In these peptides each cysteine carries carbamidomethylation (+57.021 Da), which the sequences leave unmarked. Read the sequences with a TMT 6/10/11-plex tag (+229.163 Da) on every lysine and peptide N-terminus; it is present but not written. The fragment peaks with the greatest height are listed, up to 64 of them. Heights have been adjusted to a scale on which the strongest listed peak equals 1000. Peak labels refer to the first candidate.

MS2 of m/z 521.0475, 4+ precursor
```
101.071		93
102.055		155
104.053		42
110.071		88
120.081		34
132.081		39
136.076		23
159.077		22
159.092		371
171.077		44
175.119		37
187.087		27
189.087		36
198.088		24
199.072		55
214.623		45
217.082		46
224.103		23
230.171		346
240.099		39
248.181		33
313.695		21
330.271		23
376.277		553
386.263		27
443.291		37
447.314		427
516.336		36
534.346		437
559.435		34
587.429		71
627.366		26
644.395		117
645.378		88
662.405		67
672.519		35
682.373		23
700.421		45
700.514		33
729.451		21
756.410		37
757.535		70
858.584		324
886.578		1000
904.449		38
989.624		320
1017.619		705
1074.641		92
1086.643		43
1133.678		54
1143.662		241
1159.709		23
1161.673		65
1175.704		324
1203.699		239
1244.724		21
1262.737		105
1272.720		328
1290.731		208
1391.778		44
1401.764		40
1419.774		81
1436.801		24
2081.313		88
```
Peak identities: 886.578 [b4]; 1017.619 [b5]; 376.277 [y1]; 534.346 [y3]; 447.314 [y2]; 159.092 [imm W]; 230.171 [tag ion]; 1272.720 [b7-H2O]; 1175.704 [a6]; 858.584 [a4]; 989.624 [a5]; 1203.699 [b6]; 1290.731 [b7]; 102.055 [imm E]; 644.395 [y4-H2O]; 1262.737 [a7]; 101.071 [imm Q]; 645.378 [y4-NH3]; 1419.774 [b8]; 587.429 [b1]; 757.535 [b3]; 662.405 [y4]; 199.072 [internal-SE-H2O]; 217.082 [internal-SE]; 1391.778 [a8]; 104.053 [imm M]; 1401.764 [b8-H2O]; 516.336 [y3-H2O]; 189.087 [internal-SE-CO]; 672.519 [a2]; 559.435 [a1]; 700.514 [b2]; 159.077 [internal-SA]
Likeliest peptide: KLGEMWSEQSAK
Reliability: very strong, 99%
PTMs: only the fixed ones
Elemental formula: C84[13C]12H156N19[15N]3O26S
Mass error: +0.6 ppm
Matched intensity: 83%
Protein match: High mobility group protein B2 (HMGB2, P26583)
Protein's organism: Homo sapiens
Measured neutral mass: 2080.161 Da

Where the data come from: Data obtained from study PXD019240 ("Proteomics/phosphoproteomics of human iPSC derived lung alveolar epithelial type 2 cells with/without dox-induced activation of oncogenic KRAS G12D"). The biological source of the sample is Homo sapiens. The sample: strain: iPSC line with NKX2-1 GFP and SFTPC tdTomato reporters; material: iPSC-derived alveolar epithelial type 2 cells; genotype: doxycycline-inducible KRAS G12D in AAVS1; extract: whole proteome; tmt mix: doxycycline vs vehicle. The digesting enzyme was trypsin. Instrument of acquisition: Q Exactive HF-X. Fragment m/z values are singly charged equivalents where a charge could be assigned, and as recorded otherwise.